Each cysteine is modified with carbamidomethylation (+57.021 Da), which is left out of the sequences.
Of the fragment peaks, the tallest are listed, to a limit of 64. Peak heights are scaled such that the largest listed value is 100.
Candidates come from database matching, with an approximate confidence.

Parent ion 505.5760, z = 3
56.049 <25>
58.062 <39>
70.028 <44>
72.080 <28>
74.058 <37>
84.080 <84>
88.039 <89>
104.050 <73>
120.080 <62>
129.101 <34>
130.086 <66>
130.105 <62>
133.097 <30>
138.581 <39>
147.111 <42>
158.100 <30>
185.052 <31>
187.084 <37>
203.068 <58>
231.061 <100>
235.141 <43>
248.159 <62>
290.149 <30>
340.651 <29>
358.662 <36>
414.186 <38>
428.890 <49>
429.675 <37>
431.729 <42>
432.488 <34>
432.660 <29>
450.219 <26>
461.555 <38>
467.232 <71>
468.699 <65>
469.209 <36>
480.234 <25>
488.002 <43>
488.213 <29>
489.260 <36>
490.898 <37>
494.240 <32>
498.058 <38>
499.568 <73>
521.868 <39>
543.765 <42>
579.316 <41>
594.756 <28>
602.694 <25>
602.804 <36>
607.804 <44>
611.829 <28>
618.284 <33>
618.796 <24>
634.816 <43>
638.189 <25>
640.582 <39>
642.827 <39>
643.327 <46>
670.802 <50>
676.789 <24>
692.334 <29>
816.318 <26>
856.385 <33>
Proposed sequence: DDAGLVVLDVTMTK with a calcium ion in place of two protons (+37.947 Da); the site is not settled
Match confidence: 30%
Alternatives: anything else - 70%
Neutral mass: 1513.706 Da
Peak identities: 72.080 imm. V, 74.058 y1(2+), 84.080 imm. K-NH3, 88.039 a1, 104.050 imm. M, 129.101 y1-H2O, 130.086 y1-NH3, 147.111 y1, 203.068 a2, 231.061 b2, 248.159 y2, 414.186 y7-H2O(2+), 428.890 y12(3+), 467.232 y13(3+), 499.568 precursor-H2O(3+), 579.316 y5, 642.827 y12(2+), 643.327 y12(2+) 13C

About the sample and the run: The sample analysed here came from Haloferax mediterranei ATCC 33500. Conditions of this sample: strain: R-4 (ATCC 33500); material: membrane fraction (detergent micelles); genotype: wild type; treatment: anaerobic with 50 mM nitrate (denitrifying); time: 6 days anaerobic incubation; medium: 20% salt water with 0.5% yeast extract; extract: Triton X-100 solubilised membrane proteins; method: reversed-phase peptide LC, positive ESI QTOF, Auto MS/MS. Enzyme: trypsin. Fragmentation by CID.